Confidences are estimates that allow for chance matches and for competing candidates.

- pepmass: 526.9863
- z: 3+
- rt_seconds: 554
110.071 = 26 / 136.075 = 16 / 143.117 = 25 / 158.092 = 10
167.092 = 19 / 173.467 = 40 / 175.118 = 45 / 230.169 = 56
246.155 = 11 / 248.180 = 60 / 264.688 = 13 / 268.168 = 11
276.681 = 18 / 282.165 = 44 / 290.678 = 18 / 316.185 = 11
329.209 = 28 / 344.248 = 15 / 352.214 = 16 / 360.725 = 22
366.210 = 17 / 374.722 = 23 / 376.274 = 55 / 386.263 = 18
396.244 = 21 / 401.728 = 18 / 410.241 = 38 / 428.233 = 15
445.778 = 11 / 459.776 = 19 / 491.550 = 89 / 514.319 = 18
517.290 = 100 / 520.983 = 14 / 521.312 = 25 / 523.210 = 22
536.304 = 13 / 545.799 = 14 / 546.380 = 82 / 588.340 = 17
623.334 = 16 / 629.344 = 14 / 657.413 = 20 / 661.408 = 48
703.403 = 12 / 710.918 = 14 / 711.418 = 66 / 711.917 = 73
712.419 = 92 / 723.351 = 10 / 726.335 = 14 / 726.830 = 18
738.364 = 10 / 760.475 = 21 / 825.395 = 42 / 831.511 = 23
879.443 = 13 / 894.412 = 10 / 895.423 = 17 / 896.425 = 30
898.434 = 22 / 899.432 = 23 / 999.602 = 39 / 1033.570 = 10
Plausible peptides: {"(tmt)-RH(cam)PAAVDGLK(tmt)": "likely"}
Peak labels:
110.071 → imm(H)
230.169 → whole tag
282.165 → b2-NH3++
290.678 → b2++
366.210 → b4-NH3++
374.722 → b4++
376.274 → y1
401.728 → b5-NH3++
410.241 → b5++
459.776 → b6++
517.290 → b7++
520.983 → precursor-H2O+++
521.312 → precursor-NH3+++
545.799 → b8++
546.380 → y3
588.340 → y9-H2O++
661.408 → y4
760.475 → y5
831.511 → y6
999.602 → y8
1033.570 → b7

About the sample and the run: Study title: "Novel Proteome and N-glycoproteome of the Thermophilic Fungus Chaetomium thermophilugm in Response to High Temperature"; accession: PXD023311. The sample was taken from Thermochaetoides thermophila. The sample: strain: CGMCC 3.17990; material: mycelium; medium: CCM medium; time: 3 days growth; temperature: 30, 50 and 55 °C mixed in one TMT set; fraction: 11. Proteins were proteolysed with trypsin. Acquisition details: instrument Q Exactive Plus, fragmentation HCD.